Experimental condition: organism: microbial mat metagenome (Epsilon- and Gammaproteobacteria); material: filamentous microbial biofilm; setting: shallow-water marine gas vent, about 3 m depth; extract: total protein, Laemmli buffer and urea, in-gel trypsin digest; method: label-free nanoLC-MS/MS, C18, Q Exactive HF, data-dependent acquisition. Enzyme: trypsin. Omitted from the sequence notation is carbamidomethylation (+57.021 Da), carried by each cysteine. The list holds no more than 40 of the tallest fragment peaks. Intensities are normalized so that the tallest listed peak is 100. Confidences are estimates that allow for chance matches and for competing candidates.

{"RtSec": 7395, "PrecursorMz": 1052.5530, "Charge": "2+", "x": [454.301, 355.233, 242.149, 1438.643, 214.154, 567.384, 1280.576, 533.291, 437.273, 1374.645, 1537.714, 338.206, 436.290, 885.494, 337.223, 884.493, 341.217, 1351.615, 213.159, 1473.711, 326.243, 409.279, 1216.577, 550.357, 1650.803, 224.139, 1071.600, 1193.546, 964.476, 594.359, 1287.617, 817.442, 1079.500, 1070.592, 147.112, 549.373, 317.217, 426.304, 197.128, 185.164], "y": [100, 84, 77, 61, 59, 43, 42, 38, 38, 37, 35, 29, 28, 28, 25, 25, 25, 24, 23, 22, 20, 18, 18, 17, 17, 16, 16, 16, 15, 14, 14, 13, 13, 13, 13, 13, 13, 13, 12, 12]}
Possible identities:
* QIIVIVSASNDM(+15.99)GNISEAVK	99%
Modified residues: oxidation on M12; Chemical formula: C89H154N24O32S; Intensity explained: 87%; Measured neutral mass: 2103.091 Da; Residues whose order the peaks leave open: Q1-I2, G13-I15, S16-E17, A18-V19
Ion assignments: 147.112 [y1]; 185.164 [internal-IV-CO]; 213.159 [internal-IV]; 214.154 [a2]; 224.139 [b2-H2O]; 242.149 [b2]; 317.217 [y3]; 326.243 [internal-IIV]; 337.223 [b3-H2O]; 338.206 [b3-NH3]; 355.233 [b3]; 426.304 [a4]; 436.290 [b4-H2O]; 437.273 [b4-NH3]; 454.301 [b4]; 533.291 [y5]; 549.373 [b5-H2O]; 550.357 [b5-NH3]; 567.384 [b5]; 817.442 [y8]; 964.476 [y9]; 1079.500 [y10]; 1193.546 [y11]; 1216.577 [y12-CH4SO]; 1280.576 [y12]; 1287.617 [y13-CH4SO]; 1351.615 [y13]; 1374.645 [y14-CH4SO]; 1438.643 [y14]; 1473.711 [y15-CH4SO]; 1537.714 [y15]; 1650.803 [y16]